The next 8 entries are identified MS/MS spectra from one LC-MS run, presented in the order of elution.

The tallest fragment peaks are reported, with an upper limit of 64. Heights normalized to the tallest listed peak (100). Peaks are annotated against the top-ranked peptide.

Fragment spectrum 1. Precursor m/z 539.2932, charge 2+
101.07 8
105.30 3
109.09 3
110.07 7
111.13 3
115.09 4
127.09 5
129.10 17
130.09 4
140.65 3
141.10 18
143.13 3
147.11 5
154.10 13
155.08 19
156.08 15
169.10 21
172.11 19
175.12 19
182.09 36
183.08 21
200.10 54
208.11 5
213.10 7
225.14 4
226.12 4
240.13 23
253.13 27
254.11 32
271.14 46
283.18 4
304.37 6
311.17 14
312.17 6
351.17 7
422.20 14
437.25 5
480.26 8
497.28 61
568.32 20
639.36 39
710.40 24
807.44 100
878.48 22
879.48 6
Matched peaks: 175.12 (y1) | 639.36 (y7) | 710.40 (y8) | 807.44 (y9) | 878.48 (y10) | 200.10 (b2) | 271.14 (b3) | 182.09 (b2-18) | 183.08 (b2-17) | 253.13 (b3-18) | 254.11 (b3-17) | 351.17 (b4-17) | 422.20 (b5-17) | 101.07 (a1) | 172.11 (a2) | 127.09 (internal-GP-28) | 141.10 (internal-AP-28) | 155.08 (internal-GP) | 169.10 (internal-AP) | 226.12 (internal-PAG) | 240.13 (internal-AAP) | 311.17 (internal-AAPA)
Call: QAAPAGPPAAAR
Confidence: probable, 90%

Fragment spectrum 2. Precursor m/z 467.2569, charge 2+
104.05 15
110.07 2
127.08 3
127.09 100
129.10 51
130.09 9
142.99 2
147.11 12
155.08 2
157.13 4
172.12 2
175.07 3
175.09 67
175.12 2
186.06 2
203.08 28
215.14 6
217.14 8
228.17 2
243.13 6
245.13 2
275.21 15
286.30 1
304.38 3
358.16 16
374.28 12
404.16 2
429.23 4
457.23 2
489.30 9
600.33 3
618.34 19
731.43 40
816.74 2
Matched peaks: 147.11 (y1) | 275.21 (y2) | 374.28 (y3) | 489.30 (y4) | 618.34 (y5) | 731.43 (y6) | 203.08 (b2) | 129.10 (y1-18) | 130.09 (y1-17) | 600.33 (y5-18) | 175.09 (a2) | 215.14 (internal-LE-28) | 217.14 (internal-ML-28) | 228.17 (internal-VK) | 243.13 (internal-LE) | 245.13 (internal-ML) | 358.16 (internal-LED) | 457.23 (internal-LEDV) | 104.05 (imm(M))
Call: AMLEDVKK
Confidence: secure, 99%

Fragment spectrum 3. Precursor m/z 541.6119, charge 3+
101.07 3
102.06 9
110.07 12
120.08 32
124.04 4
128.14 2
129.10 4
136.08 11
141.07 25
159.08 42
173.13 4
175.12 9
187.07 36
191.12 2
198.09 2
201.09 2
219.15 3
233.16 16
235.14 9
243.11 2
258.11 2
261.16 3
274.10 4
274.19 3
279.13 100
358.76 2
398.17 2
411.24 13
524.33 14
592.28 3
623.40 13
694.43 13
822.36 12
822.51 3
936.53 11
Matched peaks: 175.12 (y1) | 274.19 (y2) | 411.24 (y3) | 524.33 (y4) | 623.40 (y5) | 694.43 (y6) | 936.53 (y8) | 187.07 (b2) | 258.11 (b3) | 398.17 (b5-18) | 159.08 (a2) | 243.11 (internal-NQ) | 274.10 (internal-TGD) | 101.07 (imm(Q)) | 102.06 (imm(E)) | 110.07 (imm(H))
Call: GEAGTGDVNQAVLHVR
Confidence: secure, 99%

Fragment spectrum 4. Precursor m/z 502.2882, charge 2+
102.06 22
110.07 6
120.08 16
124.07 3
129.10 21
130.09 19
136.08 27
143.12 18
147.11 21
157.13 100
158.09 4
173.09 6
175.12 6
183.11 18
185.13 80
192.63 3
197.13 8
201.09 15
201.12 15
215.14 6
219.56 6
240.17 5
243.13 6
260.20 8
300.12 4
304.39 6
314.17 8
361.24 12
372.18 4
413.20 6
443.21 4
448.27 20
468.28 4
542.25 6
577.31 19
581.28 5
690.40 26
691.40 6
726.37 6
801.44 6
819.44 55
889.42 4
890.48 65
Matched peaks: 147.11 (y1) | 260.20 (y2) | 361.24 (y3) | 448.27 (y4) | 577.31 (y5) | 690.40 (y6) | 819.44 (y7) | 890.48 (y8) | 185.13 (b2) | 314.17 (b3) | 129.10 (y1-18) | 130.09 (y1-17) | 801.44 (y7-18) | 726.37 (b7-18) | 157.13 (a2) | 173.09 (internal-AE-28) | 197.13 (internal-TI-18) | 201.09 (internal-AE) | 215.14 (internal-TI) | 243.13 (internal-EL) | 372.18 (internal-ELE) | 443.21 (internal-AELE) | 102.06 (imm(E))
Call: IAELESTIK
Confidence: secure, 99%

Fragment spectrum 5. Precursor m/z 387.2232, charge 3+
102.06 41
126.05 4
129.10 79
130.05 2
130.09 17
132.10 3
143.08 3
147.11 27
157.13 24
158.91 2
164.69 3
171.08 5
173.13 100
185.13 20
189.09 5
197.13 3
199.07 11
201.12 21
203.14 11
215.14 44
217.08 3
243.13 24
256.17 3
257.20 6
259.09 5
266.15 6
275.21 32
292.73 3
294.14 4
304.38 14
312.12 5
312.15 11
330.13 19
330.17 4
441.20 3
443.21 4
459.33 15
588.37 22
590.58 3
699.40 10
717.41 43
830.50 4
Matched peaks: 147.11 (y1) | 275.21 (y2) | 459.33 (y4) | 588.37 (y5) | 717.41 (y6) | 830.50 (y7) | 243.13 (b2) | 330.17 (b3) | 129.10 (y1-18) | 130.09 (y1-17) | 257.20 (y2-18) | 699.40 (y6-18) | 312.15 (b3-18) | 215.14 (a2) | 312.12 (internal-EEA-18) | 330.13 (internal-EEA) | 443.21 (internal-IEEA) | 102.06 (imm(E))
Call: IESIEEAIKK
Confidence: secure, 99%

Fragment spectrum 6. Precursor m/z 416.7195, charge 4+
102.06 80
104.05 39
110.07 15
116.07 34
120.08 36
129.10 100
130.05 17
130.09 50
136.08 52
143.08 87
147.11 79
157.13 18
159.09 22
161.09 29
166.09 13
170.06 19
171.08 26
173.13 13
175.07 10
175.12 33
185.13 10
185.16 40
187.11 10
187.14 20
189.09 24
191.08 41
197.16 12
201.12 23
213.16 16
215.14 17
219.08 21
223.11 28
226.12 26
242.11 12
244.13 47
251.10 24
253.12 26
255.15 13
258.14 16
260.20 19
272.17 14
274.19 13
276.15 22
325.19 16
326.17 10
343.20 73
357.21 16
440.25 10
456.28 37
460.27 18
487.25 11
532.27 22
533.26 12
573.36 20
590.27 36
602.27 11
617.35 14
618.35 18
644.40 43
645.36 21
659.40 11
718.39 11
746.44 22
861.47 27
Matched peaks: 147.11 (y1) | 260.20 (y2) | 659.40 (y6) | 746.44 (y7) | 861.47 (y8) | 244.13 (b2) | 343.20 (b3) | 456.28 (b4) | 129.10 (y1-18) | 130.09 (y1-17) | 226.12 (b2-18) | 325.19 (b3-18) | 326.17 (b3-17) | 102.06 (imm(E)) | 104.05 (imm(M))
Call: KDVLESMDSGDKVLK
Confidence: secure, 99%

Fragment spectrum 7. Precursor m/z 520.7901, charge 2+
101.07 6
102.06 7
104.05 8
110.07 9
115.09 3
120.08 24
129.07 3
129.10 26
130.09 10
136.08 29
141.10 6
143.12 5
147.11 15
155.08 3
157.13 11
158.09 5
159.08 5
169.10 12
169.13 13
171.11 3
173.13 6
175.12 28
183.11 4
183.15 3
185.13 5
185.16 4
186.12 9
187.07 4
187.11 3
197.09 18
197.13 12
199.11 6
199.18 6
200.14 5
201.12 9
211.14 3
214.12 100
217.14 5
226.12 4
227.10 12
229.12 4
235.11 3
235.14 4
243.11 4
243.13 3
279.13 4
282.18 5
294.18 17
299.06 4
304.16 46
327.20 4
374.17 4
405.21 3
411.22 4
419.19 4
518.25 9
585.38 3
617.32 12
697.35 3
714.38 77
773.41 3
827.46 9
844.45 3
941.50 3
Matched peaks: 175.12 (y1) | 304.16 (y2) | 419.19 (y3) | 518.25 (y4) | 617.32 (y5) | 714.38 (y6) | 827.46 (y7) | 941.50 (y8) | 214.12 (b2) | 327.20 (b3) | 158.09 (y1-17) | 697.35 (y6-17) | 197.09 (b2-17) | 186.12 (a2) | 169.13 (internal-PV-28) | 183.15 (internal-LP-28) | 197.13 (internal-PV) | 211.14 (internal-LP) | 411.22 (internal-PVVD) | 102.06 (imm(E))
Call: VNLPVVDER
Confidence: secure, 99%

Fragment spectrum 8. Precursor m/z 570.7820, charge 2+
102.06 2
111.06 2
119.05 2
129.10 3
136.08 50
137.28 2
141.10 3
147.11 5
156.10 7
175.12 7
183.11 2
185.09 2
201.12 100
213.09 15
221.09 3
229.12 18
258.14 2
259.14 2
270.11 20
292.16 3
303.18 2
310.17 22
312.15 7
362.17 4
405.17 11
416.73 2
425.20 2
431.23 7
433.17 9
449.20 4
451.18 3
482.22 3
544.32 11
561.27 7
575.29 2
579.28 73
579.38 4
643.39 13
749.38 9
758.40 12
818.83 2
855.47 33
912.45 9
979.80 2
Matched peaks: 147.11 (y1) | 310.17 (y2) | 425.20 (y3) | 482.22 (y4) | 579.28 (y5) | 749.38 (y7) | 912.45 (y8) | 229.12 (b2) | 449.20 (b4) | 129.10 (y1-18) | 292.16 (y2-18) | 561.27 (y5-18) | 201.12 (a2) | 221.09 (internal-YG) | 270.11 (internal-PGD) | 433.17 (internal-PGDY) | 136.08 (imm(Y))
Call: DIYGIPGDYK
Confidence: secure, 99%

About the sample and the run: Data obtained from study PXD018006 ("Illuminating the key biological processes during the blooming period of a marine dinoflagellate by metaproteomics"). Sample species: Prorocentrum donghaiense. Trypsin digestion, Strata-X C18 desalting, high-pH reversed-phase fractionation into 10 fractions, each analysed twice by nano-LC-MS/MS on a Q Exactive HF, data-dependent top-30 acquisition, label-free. Recorded for this sample: material: cells (field phytoplankton); setting: coastal sea, dinoflagellate bloom area; extract: tryptic peptides, high-pH reversed-phase fraction. For digestion, trypsin was used. Fragmentation: HCD; instrument: Q Exactive HF.